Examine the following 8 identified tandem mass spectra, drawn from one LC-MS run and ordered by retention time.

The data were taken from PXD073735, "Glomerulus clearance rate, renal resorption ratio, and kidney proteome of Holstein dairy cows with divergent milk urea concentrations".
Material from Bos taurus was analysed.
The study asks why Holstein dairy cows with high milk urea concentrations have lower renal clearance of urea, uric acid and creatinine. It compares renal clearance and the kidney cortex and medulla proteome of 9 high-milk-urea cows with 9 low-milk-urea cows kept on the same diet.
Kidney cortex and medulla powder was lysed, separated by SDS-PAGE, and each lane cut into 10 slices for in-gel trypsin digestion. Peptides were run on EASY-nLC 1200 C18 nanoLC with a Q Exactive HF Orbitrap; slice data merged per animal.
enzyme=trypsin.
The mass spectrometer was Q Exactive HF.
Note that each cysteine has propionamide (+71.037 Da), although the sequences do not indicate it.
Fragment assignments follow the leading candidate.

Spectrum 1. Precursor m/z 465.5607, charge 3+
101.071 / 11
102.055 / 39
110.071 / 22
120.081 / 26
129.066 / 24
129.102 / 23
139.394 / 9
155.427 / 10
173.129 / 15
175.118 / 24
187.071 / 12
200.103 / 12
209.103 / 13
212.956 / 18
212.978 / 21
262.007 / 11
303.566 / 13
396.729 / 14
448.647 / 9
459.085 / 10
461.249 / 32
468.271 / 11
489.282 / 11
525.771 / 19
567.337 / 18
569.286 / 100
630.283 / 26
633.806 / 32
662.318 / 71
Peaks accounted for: 101.071: a2, 102.055: Imm-E, 120.081: Imm-F, 129.066: b2, 175.118: y1, 187.071: int GE, 396.729: y6²⁺, 461.249: y7²⁺, 525.771: y8²⁺, 569.286: y9²⁺, 633.806: y10²⁺, 662.318: y11²⁺
Match: AGESEEFSNIRR
ID confidence: 99%
Molecular formula: C57H91N19O22

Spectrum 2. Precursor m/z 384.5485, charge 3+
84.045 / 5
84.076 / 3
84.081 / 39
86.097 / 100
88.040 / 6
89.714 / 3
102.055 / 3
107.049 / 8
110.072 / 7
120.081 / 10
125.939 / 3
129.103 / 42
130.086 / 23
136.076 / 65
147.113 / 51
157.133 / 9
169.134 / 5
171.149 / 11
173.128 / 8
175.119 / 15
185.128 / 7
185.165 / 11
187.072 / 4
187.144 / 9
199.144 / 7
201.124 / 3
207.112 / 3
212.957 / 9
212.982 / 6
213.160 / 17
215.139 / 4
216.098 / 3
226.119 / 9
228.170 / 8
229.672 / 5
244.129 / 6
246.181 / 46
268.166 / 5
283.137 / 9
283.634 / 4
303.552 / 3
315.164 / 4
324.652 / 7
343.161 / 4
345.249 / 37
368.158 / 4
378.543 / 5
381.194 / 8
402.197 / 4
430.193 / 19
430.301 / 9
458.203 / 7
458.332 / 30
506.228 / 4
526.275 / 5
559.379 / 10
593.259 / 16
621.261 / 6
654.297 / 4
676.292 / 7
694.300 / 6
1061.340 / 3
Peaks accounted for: 84.045: Imm-E-H2O, 84.081: Imm-K-NH3, 86.097: Imm-L/I, 88.040: a1, 102.055: Imm-E, 129.103: y1-H2O, 130.086: y1-NH3, 136.076: Imm-Y, 147.113: y1, 171.149: int VV-CO, 173.128: y3²⁺, 185.165: int LV-CO, 187.072: int GE, 187.144: int TL-CO, 199.144: int VV, 213.160: int LV, 215.139: int TL, 226.119: b2-H2O, 228.170: y2-H2O, 229.672: y4²⁺, 244.129: b2, 246.181: y2, 283.137: b3-H2O, 315.164: int KGE, 345.249: y3, 378.543: prec-H2O³⁺, 402.197: a4, 430.193: b4, 458.332: y4, 559.379: y5, 593.259: b5, 676.292: b6-H2O, 694.300: b6
Match: DKGEYTLVVK
ID confidence: 99%
Molecular formula: C52H86N12O17

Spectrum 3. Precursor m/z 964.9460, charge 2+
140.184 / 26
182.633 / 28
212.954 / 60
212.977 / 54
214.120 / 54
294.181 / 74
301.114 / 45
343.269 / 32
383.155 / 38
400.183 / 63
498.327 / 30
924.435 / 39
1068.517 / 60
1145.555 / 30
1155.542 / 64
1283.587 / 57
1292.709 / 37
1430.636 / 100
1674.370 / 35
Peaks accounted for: 214.120: b2, 294.181: y2, 301.114: int NGE, 383.155: b4-NH3, 400.183: b4, 1068.517: y9, 1155.542: y10, 1283.587: y11, 1430.636: y12
Match: VNGEVM(ox)QSSNTNQMVFK
ID confidence: 90%
Molecular formula: C79H129N23O29S2

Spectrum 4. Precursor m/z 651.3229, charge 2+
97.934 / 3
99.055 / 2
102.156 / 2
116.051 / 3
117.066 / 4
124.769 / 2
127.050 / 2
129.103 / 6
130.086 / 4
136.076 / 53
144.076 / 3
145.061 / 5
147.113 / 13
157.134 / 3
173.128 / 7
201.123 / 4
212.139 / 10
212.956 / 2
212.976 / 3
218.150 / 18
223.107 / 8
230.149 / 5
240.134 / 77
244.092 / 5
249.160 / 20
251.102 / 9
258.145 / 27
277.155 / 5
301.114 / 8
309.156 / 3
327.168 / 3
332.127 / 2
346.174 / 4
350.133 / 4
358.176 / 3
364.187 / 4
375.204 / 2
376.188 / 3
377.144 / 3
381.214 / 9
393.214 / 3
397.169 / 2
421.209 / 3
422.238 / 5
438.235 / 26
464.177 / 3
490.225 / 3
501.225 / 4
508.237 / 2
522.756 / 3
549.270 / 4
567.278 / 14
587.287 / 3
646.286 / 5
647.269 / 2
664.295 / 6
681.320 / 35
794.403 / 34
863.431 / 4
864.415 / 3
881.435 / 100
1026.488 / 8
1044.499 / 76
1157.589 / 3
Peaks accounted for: 117.066: a2, 127.050: b2-H2O, 129.103: y1-H2O, 130.086: y1-NH3, 136.076: Imm-Y, 145.061: b2, 147.113: y1, 201.123: y2-NH3, 218.150: y2, 223.107: int YS-CO, 230.149: a3, 240.134: b3-H2O, 244.092: int NE, 249.160: int IY-CO, 251.102: int YS, 258.145: b3, 277.155: int IY, 301.114: int NEG, 332.127: int EGY-H2O, 350.133: int EGY, 364.187: y3-NH3, 381.214: y3, 393.214: a4, 421.209: b4, 438.235: y4, 464.177: int NEGY, 490.225: b5-H2O, 508.237: b5, 522.756: y9²⁺, 549.270: y5-H2O, 567.278: y5, 664.295: y6-NH3, 681.320: y6, 794.403: y7, 863.431: y8-H2O, 864.415: b8, 881.435: y8, 1026.488: y9-H2O, 1044.499: y9, 1157.589: y10
Match: GSIYSLNEGYAK
ID confidence: 99%
Molecular formula: C58H88N14O20

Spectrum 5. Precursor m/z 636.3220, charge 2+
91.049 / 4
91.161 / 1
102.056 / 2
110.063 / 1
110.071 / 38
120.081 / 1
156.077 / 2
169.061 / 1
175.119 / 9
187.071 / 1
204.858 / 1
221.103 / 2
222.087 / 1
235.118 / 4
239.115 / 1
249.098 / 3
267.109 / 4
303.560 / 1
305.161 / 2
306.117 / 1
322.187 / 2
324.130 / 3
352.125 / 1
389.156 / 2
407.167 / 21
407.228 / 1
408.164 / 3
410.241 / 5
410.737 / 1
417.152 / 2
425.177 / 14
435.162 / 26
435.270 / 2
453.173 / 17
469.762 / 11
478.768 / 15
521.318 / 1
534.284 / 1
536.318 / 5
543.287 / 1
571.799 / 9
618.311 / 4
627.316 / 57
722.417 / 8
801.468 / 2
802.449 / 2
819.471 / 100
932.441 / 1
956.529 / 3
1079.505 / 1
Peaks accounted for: 102.056: a1, 110.071: Imm-H, 120.081: Imm-F, 169.061: b2-H2O, 175.119: y1, 187.071: b2, 235.118: int HP, 239.115: int EH-CO, 249.098: int EH-H2O, 267.109: int EH, 305.161: y2-NH3, 306.117: int GEH-H2O, 322.187: y2, 324.130: int GEH, 410.241: y7²⁺, 425.177: a4, 435.162: b4-H2O, 435.270: y3, 453.173: b4, 469.762: y8-H2O²⁺, 478.768: y8²⁺, 534.284: y9-H2O²⁺, 536.318: y4, 543.287: y9²⁺, 571.799: y10²⁺, 627.316: prec-H2O²⁺, 722.417: y6, 801.468: y7-H2O, 802.449: y7-NH3, 819.471: y7, 932.441: b9-H2O, 956.529: y8, 1079.505: b10-H2O
Match: EGEHPSVTLFR
ID confidence: 99%
Molecular formula: C56H86N16O18

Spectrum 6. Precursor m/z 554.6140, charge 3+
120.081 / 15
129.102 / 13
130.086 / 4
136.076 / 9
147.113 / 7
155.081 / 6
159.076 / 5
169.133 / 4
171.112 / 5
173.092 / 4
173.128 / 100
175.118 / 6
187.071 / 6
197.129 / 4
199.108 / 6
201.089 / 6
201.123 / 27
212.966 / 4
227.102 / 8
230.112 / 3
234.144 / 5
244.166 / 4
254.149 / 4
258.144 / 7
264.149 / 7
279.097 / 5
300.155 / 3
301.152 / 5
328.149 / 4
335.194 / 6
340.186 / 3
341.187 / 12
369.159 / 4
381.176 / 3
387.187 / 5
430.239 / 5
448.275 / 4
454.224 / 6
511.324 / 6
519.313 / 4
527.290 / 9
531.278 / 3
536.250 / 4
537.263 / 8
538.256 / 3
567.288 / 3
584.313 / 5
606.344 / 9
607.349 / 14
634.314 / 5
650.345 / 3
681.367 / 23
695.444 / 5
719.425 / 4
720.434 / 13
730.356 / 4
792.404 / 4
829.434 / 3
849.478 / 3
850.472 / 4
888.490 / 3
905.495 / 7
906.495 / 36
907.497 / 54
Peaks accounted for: 120.081: Imm-F, 173.092: a2, 175.118: y1, 201.089: b2, 264.149: y5²⁺, 341.187: y7²⁺, 430.239: y4, 527.290: y5, 567.288: y6-NH3, 584.313: y6, 681.367: y7, 792.404: y8-H2O
Match: EAFPVGPGPEPGPPASR
ID confidence: 90%
Molecular formula: C75H112N20O23
Another precursor seems to contribute: SLGEISALTSK/2 at m/z 553.31, with 147.113: y1, 201.123: b2, 234.144: y2, 258.144: b3, 335.194: y3, 387.187: b4, 448.275: y4, 519.313: y5, 606.344: y6, 719.425: y7, 905.495: y9

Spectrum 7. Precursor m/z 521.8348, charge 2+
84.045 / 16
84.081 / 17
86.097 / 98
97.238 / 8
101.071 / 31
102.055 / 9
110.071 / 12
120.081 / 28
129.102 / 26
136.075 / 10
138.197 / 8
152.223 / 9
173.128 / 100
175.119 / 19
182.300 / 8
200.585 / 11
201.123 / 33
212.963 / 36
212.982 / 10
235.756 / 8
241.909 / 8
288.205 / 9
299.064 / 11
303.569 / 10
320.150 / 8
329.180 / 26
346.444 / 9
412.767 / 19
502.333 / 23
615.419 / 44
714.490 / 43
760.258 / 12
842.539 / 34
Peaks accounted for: 84.045: Imm-Q-NH3, 86.097: Imm-L/I, 101.071: Imm-Q, 173.128: a2, 175.119: y1, 201.123: b2, 288.205: y2, 329.180: b3, 412.767: y7-H2O²⁺, 502.333: y4, 615.419: y5, 714.490: y6, 842.539: y7
Match: SIQVLTLLR
ID confidence: 99%
Molecular formula: C47H87N13O13

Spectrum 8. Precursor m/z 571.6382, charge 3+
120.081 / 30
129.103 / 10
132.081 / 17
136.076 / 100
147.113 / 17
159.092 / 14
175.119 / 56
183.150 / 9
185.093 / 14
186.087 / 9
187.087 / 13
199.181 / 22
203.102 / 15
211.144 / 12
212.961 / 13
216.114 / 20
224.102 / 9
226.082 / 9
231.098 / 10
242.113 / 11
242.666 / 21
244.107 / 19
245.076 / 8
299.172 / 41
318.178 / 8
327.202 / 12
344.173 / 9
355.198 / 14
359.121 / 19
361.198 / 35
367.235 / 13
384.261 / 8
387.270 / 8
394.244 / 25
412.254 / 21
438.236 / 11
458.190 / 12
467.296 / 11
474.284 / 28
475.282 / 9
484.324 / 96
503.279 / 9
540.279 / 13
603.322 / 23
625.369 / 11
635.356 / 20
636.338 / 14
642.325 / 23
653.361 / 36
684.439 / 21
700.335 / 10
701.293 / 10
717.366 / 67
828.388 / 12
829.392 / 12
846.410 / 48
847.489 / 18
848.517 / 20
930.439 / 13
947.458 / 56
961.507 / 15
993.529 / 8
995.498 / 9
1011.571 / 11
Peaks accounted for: 159.092: Imm-W, 175.119: y1, 183.150: int IP-CO, 185.093: int PS, 186.087: b2, 203.102: int TE-CO, 211.144: int IP, 224.102: int PSG-H2O, 231.098: int TE, 242.113: int PSG, 299.172: b3, 344.173: y2-NH3, 355.198: int IPSG, 361.198: y2, 384.261: a4, 394.244: b4-H2O, 412.254: b4, 474.284: y3, 603.322: y4, 625.369: a7, 635.356: b7-H2O, 636.338: b7-NH3, 642.325: y11-H2O²⁺, 653.361: b7, 700.335: y5-NH3, 717.366: y5, 829.392: y6-NH3, 846.410: y6, 930.439: y7-NH3, 947.458: y7
Match: QGIIPSGLTENELWR
ID confidence: 99%
Molecular formula: C76H121N21O24